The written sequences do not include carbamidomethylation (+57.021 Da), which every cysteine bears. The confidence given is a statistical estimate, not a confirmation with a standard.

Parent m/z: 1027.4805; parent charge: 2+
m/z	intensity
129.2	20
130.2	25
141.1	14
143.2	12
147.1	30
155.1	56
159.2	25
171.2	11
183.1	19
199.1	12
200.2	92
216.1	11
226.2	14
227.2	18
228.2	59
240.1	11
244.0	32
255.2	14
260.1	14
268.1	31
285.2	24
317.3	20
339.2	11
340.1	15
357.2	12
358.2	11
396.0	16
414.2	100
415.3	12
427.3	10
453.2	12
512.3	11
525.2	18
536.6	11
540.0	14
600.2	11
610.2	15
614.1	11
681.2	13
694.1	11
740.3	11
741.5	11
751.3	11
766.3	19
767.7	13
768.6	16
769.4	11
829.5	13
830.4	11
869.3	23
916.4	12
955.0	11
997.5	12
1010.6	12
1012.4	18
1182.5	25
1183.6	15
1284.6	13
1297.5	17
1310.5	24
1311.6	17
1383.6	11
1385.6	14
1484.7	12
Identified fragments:
| m/z | ion |
|---|---|
| 147.1 | y(1) |
| 159.2 | immonium W |
| 200.2 | a(2) |
| 228.2 | b(2) |
| 260.1 | y(2) |
| 268.1 | b(3)-NH3 |
| 285.2 | b(3) |
| 317.3 | y(3) |
| 414.2 | y(4) |
| 415.3 | y(4) isotope |
| 453.2 | b(4)-H2O |
| 525.2 | y(5)-H2O |
| 751.3 | y(7) |
| 1012.4 | y(10) |
| 1182.5 | y(12) |
| 1183.6 | y(12) isotope |
| 1310.5 | y(13) |
| 1311.6 | y(13) isotope |
Top candidate: NIGWGTDQGIGGFGEEPGIK + a sodium ion in place of a proton (+21.982 Da) (site open) - 90%
Source protein: Immediate early response 3-interacting protein 1 (IER3IP1, Q9Y5U9); Residues: 30-49; Species: Homo sapiens

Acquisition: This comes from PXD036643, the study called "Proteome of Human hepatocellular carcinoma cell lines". Sampled organism(s): Homo sapiens. The digesting enzyme was trypsin. Run on Q Exactive HF, fragmented with HCD. Fragments were measured at unit resolution, so match them within 0.5 m/z.